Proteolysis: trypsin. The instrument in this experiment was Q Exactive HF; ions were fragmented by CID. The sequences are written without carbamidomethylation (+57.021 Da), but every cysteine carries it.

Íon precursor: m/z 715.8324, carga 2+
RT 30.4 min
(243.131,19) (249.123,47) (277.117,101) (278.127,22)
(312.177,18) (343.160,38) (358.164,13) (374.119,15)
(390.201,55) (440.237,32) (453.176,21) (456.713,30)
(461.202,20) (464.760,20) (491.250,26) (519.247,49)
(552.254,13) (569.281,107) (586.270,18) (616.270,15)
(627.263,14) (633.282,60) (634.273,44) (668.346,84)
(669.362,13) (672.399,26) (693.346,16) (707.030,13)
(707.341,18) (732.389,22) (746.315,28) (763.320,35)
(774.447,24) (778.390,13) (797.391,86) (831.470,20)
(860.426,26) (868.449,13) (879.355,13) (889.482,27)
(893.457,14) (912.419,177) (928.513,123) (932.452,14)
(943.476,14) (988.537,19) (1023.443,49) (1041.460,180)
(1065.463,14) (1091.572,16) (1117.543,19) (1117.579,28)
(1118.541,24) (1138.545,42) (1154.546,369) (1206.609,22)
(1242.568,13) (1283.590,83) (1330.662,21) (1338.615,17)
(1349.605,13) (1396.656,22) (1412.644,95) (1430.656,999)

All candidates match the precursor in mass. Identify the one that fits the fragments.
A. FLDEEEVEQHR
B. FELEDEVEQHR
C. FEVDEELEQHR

It's B: FELEDEVEQHR.

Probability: 0.99
Assignments: y2 312.177 | y3 440.237 | y4 569.281 | y5 668.346 | y6 797.391 | y7 912.419 | y7 2+ 456.713 | y8 1041.460 | y9 1154.546 | y10 1283.590 | b2 277.117 | b3 390.201 | b4 519.247 | b5 634.273 | b6 763.320 | y4-NH3 552.254 | y8-H2O 1023.443 | a2 249.123 | a4 491.250 | parent 1430.656 | internal-LED 358.164 | internal-EDE 374.119